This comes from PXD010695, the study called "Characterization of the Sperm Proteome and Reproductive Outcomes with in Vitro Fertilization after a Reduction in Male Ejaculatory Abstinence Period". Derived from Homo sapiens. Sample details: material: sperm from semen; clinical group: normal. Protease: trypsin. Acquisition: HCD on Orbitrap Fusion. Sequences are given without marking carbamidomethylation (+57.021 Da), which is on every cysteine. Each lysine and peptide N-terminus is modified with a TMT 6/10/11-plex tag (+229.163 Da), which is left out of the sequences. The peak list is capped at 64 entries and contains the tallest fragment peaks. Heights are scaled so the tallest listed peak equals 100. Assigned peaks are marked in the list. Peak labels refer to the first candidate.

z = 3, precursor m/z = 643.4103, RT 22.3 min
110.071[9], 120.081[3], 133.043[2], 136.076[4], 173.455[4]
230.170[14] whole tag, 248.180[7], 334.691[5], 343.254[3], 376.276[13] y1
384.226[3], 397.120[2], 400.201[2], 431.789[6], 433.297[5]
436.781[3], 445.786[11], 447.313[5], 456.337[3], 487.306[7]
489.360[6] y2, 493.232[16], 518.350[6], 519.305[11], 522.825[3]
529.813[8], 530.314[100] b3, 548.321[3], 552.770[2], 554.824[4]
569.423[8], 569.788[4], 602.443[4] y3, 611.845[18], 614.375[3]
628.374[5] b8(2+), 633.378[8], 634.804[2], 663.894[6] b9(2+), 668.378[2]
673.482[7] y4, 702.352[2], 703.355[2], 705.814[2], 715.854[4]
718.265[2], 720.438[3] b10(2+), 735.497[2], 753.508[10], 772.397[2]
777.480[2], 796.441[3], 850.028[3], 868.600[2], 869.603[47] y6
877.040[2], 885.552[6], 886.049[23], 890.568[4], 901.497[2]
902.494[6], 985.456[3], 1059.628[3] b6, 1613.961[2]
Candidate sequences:
  ATQKGDPVAILK (very strong)
Monoisotopic mass: 1927.2075 Da | Share of listed intensity explained: 44% | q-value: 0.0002 | Taxon: Homo sapiens | Precursor neutral mass: 1927.209 Da